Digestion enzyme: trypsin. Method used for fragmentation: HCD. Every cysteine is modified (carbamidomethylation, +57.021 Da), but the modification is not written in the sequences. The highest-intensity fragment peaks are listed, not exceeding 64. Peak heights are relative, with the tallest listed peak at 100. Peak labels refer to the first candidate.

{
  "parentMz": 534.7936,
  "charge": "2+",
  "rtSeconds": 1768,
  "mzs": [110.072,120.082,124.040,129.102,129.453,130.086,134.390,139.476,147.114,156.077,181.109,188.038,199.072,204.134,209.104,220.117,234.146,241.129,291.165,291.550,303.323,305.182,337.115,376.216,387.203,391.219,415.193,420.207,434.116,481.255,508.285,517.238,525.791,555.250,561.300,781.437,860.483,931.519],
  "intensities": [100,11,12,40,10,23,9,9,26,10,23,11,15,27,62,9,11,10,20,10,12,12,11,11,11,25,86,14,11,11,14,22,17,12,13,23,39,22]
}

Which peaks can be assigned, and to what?
147.114,y1 +K
204.134,y2 +G
305.182,y3 +T
376.216,y4 +A
561.300,y6 +GQ
860.483,y9 +SLV
931.519,y10 +A
209.104,b2 +HA
508.285,b5 +SLV
129.102,y1-18
130.086,y1-17
181.109,a2
525.791,precursor-18^2
110.072,imm(H)

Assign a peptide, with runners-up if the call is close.
1) HASLVGQATGK - high

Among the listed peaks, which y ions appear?
y1, y2, y3, y4, y6, y9 and y10.

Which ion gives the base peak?
What appears at m/z 110.072 is imm(H), namely the immonium ion of histidine.

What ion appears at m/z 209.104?
You are looking at b2 at m/z 209.104, which corresponds to the first 2 residues (HA), charge 1+.